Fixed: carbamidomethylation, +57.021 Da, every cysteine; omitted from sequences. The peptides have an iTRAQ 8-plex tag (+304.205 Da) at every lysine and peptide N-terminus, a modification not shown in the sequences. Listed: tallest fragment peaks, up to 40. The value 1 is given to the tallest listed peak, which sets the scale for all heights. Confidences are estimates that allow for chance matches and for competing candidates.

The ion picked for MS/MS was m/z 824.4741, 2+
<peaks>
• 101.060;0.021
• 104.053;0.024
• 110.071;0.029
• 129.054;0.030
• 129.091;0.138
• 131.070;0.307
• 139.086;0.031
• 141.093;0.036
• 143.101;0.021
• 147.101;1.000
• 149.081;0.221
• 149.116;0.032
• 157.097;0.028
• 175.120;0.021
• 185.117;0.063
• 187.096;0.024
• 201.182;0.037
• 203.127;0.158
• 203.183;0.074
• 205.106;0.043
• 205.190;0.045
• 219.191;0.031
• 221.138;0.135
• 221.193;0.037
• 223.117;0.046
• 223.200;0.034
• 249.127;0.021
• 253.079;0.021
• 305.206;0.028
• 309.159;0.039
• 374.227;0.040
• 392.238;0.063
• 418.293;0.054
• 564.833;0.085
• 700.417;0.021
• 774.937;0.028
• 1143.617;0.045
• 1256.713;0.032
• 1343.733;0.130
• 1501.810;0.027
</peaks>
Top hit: SIGVVRPDGITMV
Assignment confidence: 65%
Observed mass: 1646.934 Da
Marked peaks:
  564.833 b8++
  392.238 b1+
  1143.617 y11+
  1256.713 y12+
  104.053 imm(M)
  249.127 y2+
  700.417 b11++

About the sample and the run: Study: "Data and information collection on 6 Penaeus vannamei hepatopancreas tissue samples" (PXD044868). Sample from Penaeus vannamei. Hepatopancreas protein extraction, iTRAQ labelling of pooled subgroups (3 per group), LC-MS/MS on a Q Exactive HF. The sample: material: hepatopancreas; treatment: white spot syndrome virus infection; time: 12 h post infection. Proteolysis was carried out with trypsin. Instrument: Q Exactive HF.